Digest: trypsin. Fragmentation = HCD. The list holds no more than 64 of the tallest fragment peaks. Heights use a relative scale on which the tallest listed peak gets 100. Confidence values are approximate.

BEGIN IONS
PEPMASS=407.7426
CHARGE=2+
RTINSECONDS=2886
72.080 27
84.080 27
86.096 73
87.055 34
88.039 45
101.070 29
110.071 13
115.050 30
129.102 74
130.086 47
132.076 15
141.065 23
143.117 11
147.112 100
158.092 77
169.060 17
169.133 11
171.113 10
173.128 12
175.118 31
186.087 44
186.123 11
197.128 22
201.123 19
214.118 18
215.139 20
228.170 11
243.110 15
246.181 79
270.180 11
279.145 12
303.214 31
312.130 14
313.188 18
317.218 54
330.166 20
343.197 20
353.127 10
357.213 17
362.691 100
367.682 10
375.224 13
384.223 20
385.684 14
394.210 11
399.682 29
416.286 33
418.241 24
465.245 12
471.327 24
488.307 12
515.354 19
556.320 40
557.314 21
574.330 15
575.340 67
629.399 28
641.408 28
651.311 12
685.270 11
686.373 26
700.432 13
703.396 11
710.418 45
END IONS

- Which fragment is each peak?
  y1 +K (147.112), y2 +V (246.181), y3 +A (317.218), y4 +V (416.286), y5 +V (515.354), y6 +N (629.399), y7 +A (700.432), b2 +NA (186.087), y1-H2O (129.102), y1-NH3 (130.086), y2-H2O (228.170), b2-NH3 (169.060), a1 (87.055), a2 (158.092), internal VVA (270.180), internal NVV (313.188), internal ANVV (384.223), imm V (72.080), imm K-NH3 (84.080)

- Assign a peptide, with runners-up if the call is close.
    NANVVAVK: near certain

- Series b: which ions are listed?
  b2.

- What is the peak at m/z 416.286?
  The signal at m/z 416.286 corresponds to y4, namely the last 4 residues (VAVK), charge 1+.

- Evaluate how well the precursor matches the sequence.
  -0.3 ppm, based on a calculated m/z of 407.7427.